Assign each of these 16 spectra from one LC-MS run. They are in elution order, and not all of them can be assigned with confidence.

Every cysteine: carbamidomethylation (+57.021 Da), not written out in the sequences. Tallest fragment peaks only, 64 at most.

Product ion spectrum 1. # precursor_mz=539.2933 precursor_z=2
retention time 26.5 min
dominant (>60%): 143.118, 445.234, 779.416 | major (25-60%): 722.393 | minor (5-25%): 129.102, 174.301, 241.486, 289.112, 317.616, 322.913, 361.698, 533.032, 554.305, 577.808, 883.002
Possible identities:
1. GIQGPAGPAGPR - 0.90
Monoisotopic mass: 1076.5727 Da; Backbone bonds with an ion: 3 of 11; Residues whose order the peaks leave open: G1-Q3, P5-A6, G7-R12
Fragment assignments: y6 554.305, y8 722.393, y8++ 361.698, y9 779.416, a2 143.118

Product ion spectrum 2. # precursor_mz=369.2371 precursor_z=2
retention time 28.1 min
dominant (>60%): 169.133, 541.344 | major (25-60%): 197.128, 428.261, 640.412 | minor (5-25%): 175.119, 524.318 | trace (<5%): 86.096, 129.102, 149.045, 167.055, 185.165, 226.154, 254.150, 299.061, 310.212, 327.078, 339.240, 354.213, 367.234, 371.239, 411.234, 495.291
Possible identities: unidentified

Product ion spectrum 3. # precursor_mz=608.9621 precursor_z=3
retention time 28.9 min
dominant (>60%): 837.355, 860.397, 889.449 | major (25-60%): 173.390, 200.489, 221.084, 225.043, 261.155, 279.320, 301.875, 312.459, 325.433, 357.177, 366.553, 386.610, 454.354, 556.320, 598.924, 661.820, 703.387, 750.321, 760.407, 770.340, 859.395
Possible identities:
1. RTQVAFGEVSESSADNK - 0.90
Monoisotopic mass: 1823.8650 Da; Backbone bonds with an ion: 7 of 16; Residues whose order the peaks leave open: R1-A5, E11-D15, N16-K17
Fragment assignments: y2 261.155, y7 750.321, y8 837.355, b5 556.320, b6 703.387, b7 760.407, b8 889.449

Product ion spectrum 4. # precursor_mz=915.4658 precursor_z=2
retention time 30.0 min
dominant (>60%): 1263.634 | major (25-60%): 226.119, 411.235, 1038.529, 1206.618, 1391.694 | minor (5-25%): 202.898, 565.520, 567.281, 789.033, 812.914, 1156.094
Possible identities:
1. GPQGVQGPAGPTGATGPAGPR - 0.60
Fragment assignments: y12 1038.529, y14 1206.618, y15 1263.634, y16 1391.694, b6 567.281, int PQ 226.119

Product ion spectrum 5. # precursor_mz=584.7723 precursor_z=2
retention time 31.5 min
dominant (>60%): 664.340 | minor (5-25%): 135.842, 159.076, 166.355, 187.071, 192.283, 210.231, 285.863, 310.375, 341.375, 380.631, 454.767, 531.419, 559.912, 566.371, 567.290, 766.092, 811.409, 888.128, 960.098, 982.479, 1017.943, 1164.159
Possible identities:
1. GEGNFPAASYR - 0.90
Monoisotopic mass: 1167.5309 Da; Backbone bonds with an ion: 4 of 10; Residues whose order the peaks leave open: G1-E2, G3-N4, A7-R11
Fragment assignments: y5 567.290, y6 664.340, y7 811.409, y9 982.479, b2 187.071, a2 159.076

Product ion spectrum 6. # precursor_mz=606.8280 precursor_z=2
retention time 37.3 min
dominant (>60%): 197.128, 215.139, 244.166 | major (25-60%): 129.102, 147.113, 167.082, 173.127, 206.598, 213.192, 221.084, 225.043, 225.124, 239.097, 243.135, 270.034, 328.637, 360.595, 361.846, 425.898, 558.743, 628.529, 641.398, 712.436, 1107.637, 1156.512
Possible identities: not identified

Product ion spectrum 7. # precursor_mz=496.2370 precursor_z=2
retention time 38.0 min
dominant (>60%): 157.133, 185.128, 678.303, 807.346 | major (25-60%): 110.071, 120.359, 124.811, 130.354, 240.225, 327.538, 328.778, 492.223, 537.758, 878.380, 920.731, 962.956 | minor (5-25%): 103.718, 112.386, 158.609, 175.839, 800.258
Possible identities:
1. LAEWMEGR - 0.99
Monoisotopic mass: 990.4593 Da; Backbone bonds with an ion: 4 of 7; Residues whose order the peaks leave open: M5-R8
Fragment assignments: y4 492.223, y5 678.303, y6 807.346, y7 878.380, b2 185.128, a2 157.133

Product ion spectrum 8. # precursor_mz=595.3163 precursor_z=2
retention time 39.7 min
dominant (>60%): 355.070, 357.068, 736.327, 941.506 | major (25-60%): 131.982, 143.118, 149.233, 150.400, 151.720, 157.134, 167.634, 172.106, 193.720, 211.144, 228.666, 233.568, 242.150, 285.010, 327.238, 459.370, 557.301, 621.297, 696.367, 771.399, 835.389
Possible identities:
1. LAGIVDDM(+15.99)LAR - 0.90
Monoisotopic mass: 1188.6173 Da; Backbone bonds with an ion: 4 of 10; Residues whose order the peaks leave open: L1-G3, D7-R11
Fragment assignments: y5 621.297, y6 736.327, y7 835.389, b3 242.150, y5-CH4SO 557.301, y7-CH4SO 771.399, y9-CH4SO 941.506, a2 157.134

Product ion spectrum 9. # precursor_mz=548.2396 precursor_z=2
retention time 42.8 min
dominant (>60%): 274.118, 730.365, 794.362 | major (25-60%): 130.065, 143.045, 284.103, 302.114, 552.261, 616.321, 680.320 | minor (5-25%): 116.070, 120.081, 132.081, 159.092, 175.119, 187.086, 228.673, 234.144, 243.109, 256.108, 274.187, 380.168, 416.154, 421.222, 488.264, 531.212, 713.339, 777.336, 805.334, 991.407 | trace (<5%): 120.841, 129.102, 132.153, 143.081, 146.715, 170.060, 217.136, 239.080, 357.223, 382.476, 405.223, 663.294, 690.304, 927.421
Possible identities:
1. DWNQMM(+15.99)VR - 0.65
2. DWNQM(+15.99)MVR - 0.30
Fragment assignments for the first candidate: y1 175.119, y2 274.187, y3 421.222, y4 552.261, y5 680.320, y6 794.362, b2 302.114, b3 416.154, y3-CH4SO 357.223, y4-CH4SO 488.264, y5-CH4SO 616.321, y5-NH3 663.294, y6-CH4SO 730.365, y6-NH3 777.336, b2-H2O 284.103, a2 274.118, int NQ 243.109, Imm-W 159.092

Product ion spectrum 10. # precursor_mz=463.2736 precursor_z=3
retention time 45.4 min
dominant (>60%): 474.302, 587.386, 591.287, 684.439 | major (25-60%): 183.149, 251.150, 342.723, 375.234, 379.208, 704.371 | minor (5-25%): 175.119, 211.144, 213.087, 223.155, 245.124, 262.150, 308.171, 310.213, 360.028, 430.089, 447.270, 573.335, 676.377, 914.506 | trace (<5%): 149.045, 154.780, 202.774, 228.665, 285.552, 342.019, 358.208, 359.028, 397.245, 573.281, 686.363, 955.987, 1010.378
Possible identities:
1. HLGAPDLPLVISR - 0.99
Monoisotopic mass: 1386.7983 Da; Backbone bonds with an ion: 10 of 12; Residues whose order the peaks leave open: H1-L2, P5-D6
Fragment assignments: y1 175.119, y2 262.150, y3 375.234, y4 474.302, y5 587.386, y6 684.439, y6++ 342.723, b2 251.150, b3 308.171, b4 379.208, b6 591.287, b7 704.371, b9 914.506, y2-NH3 245.124, y3-NH3 358.208, b6-H2O 573.281, b7-H2O 686.363, a2 223.155, a7 676.377, int LP-CO 183.149, int LP 211.144, int PD 213.087, int PLV 310.213

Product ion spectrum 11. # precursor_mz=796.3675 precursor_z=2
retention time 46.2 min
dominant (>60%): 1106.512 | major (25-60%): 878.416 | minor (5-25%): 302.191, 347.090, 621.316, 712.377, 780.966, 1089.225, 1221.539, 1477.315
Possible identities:
1. IADADPMEQPAFMR - 0.90
Monoisotopic mass: 1590.7170 Da; Backbone bonds with an ion: 4 of 13; Residues whose order the peaks leave open: I1-A4, P6-M7, E8-Q9, P10-R14
Fragment assignments: y5 621.316, y7 878.416, y9 1106.512, y10 1221.539

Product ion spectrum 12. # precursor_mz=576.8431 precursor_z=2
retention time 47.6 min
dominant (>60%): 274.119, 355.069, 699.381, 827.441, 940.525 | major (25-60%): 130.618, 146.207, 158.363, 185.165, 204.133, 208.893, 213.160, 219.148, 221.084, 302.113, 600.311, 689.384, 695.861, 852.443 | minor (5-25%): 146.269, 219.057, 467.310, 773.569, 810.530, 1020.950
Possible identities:
1. VLLQVVYYR - 0.99
Monoisotopic mass: 1151.6703 Da; Backbone bonds with an ion: 4 of 8; Residues whose order the peaks leave open: V1-L2, V6-R9
Fragment assignments: y4 600.311, y5 699.381, y6 827.441, y7 940.525, b2 213.160, a2 185.165

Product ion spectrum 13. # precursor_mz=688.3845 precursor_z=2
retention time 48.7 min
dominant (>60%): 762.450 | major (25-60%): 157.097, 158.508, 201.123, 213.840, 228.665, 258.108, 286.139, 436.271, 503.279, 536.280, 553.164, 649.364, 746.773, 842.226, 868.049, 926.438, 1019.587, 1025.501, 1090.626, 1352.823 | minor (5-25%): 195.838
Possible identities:
1. VGEASGILIGNFAK - 0.90
Monoisotopic mass: 1374.7507 Da; Backbone bonds with an ion: 6 of 13; Residues whose order the peaks leave open: V1-G2, S5-I7, G10-K14
Fragment assignments: y5 536.280, y6 649.364, y7 762.450, y10 1019.587, y11 1090.626, b2 157.097, b3 286.139, y2-NH3 201.123, int GEA 258.108

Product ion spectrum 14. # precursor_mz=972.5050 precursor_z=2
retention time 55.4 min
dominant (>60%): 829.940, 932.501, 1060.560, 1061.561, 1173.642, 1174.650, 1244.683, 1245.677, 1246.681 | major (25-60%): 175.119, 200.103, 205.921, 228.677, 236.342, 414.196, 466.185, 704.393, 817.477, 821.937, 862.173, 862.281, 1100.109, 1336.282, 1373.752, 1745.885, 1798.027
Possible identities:
1. AQSPSTQAIQDLSESLIR - 0.90
Monoisotopic mass: 1942.9960 Da; Backbone bonds with an ion: 8 of 17; Residues whose order the peaks leave open: A1-Q2, S3-Q7, S13-I17
Fragment assignments: y1 175.119, y6 704.393, y7 817.477, y8 932.501, y9 1060.560, y10 1173.642, y11 1244.683, b2 200.103, int PSTQ 414.196, y9 isotope 1061.561, y10 isotope 1174.650, y11 isotope 1245.677, y11 2nd isotope 1246.681

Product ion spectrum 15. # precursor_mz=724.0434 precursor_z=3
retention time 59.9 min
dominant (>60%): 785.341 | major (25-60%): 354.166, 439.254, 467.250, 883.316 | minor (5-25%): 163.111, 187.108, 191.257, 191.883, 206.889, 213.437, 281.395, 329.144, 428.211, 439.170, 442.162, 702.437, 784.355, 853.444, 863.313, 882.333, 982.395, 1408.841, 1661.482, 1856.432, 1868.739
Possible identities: unknown

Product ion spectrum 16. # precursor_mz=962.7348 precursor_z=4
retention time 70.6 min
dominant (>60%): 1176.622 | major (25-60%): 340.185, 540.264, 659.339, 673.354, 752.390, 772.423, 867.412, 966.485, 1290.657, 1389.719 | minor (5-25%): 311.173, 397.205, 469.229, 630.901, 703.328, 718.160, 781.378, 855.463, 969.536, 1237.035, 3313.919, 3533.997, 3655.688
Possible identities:
1. IPEAVYVLTQDDDTPVPLEEAYVNPLVDWMLFR - 0.90
Monoisotopic mass: 3846.9066 Da; Backbone bonds with an ion: 9 of 32; Residues whose order the peaks leave open: I1-E3, A4-Y6, L8-Y22, P25-L26, W29-R33
Fragment assignments: y5 752.390, y6 867.412, y7 966.485, y9 1176.622, y10 1290.657, y11 1389.719, b3 340.185, b6 673.354, b7 772.423, int VNP 311.173, int PEAV 397.205, int PLEE 469.229, int PLEEA 540.264, int PEAVYV 659.339, int PLEEAY 703.328

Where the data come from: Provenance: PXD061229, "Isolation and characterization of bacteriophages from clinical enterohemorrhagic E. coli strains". Eight temperate bacteriophages isolated from clinical enterohemorrhagic E. coli isolates were characterized by genome sequencing, electron microscopy and receptor identification. Proteomics of CsCl-purified phage particles confirmed which predicted phage proteins are present in the virions. Each run is one purified phage. Experimental condition: organism: Escherichia phage; strain: phi315; material: CsCl-purified phage particles; shiga toxin gene: absent. Proteolytic enzyme: trypsin. Fragment spectra were generated by HCD and measured on Orbitrap Fusion Lumos.